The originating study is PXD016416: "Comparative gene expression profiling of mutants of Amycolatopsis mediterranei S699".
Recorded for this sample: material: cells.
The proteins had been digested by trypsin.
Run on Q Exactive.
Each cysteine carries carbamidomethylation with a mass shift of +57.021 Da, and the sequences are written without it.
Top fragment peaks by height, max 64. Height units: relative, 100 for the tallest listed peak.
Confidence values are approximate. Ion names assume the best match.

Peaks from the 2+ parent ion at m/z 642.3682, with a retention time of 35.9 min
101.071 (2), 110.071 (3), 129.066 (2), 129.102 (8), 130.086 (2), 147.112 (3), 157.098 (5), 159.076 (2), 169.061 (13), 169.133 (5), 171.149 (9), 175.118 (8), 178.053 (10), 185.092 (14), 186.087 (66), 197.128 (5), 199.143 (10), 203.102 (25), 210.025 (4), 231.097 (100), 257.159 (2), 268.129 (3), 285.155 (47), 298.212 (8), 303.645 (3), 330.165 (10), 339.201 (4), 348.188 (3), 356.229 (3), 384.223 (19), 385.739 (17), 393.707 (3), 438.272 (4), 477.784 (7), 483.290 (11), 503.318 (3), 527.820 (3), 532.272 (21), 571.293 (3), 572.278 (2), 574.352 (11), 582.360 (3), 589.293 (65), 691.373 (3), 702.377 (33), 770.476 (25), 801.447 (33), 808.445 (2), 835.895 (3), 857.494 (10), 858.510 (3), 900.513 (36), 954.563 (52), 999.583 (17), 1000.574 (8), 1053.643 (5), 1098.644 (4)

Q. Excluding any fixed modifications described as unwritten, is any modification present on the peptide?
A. Negative.

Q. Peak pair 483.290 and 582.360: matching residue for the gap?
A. Observed 99.070, residue mass 99.068, matched to valine (V).

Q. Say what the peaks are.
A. immonium Q = 101.071; y1-H2O = 129.102; y1-NH3 = 130.086; y1 = 147.112; internal-PS-CO = 157.098; b2-NH3 = 169.061; internal-VV-CO = 171.149; internal-PS = 185.092; b2 = 186.087; internal-VV = 199.143; a3 = 257.159; b3-NH3 = 268.129; b3 = 285.155; internal-VVV = 298.212; y4 = 348.188; a4 = 356.229; b4 = 384.223; b5 = 483.290; y6 = 532.272; b6 = 582.360; y7 = 589.293; y8 = 702.377; y9 = 801.447; y10 = 900.513; y11 = 999.583; y12 = 1098.644

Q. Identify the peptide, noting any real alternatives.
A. GQVVVVLGPSGSGK 0.99

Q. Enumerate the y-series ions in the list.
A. y1, y4, y6, y7, y8, y9, y10, y11 and y12.